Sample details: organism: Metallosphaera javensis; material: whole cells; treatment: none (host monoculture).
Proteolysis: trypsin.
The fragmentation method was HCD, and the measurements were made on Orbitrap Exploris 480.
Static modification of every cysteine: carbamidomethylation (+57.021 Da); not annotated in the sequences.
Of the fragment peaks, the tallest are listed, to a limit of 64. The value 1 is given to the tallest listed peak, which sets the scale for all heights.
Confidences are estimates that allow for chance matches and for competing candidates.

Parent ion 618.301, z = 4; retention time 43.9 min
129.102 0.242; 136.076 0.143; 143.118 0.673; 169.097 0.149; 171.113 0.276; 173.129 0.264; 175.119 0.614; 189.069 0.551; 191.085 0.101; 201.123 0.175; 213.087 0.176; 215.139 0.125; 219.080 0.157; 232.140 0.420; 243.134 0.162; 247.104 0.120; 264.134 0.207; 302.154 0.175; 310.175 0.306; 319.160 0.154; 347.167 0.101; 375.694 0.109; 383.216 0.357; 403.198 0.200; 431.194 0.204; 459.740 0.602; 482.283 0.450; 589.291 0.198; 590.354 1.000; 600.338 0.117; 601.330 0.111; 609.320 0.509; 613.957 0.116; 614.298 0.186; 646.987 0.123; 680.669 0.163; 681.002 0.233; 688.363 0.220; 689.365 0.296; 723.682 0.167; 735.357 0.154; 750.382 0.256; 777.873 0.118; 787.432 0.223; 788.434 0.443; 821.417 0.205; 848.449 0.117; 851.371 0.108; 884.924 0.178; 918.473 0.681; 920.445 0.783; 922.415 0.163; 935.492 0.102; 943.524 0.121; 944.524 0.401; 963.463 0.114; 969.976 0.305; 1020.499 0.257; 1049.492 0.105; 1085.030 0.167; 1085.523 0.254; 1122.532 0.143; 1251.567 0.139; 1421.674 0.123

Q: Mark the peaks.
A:
175.119	y1 +R
383.216	y3 +AH
482.283	y4 +V
310.175	y5²⁺ +H
750.382	y6 +M
375.694	y6²⁺
821.417	y7 +A
918.473	y8 +P
459.740	y8²⁺
777.873	y13²⁺
884.924	y15²⁺ +VD
920.445	y16²⁺ +A
613.957	y16³⁺
969.976	y17²⁺ +V
646.987	y17³⁺
1020.499	y18²⁺ +T
680.669	y18³⁺
1085.030	y19²⁺ +E
723.682	y19³⁺
189.069	b2 +MG
302.154	b3 +I
431.194	b4 +E
403.198	a4
143.118	GI-CO internal
169.097	AP internal
171.113	GI internal
173.129	TV-CO internal
201.123	TV internal
215.139	IE-CO internal
243.134	IE internal
136.076	Imm-Y
681.002	y18³⁺ 13C
1085.523	y19²⁺ 13C

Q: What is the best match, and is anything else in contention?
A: MGIETVAVDRYDMAPAMHVAHR (prob. 99%)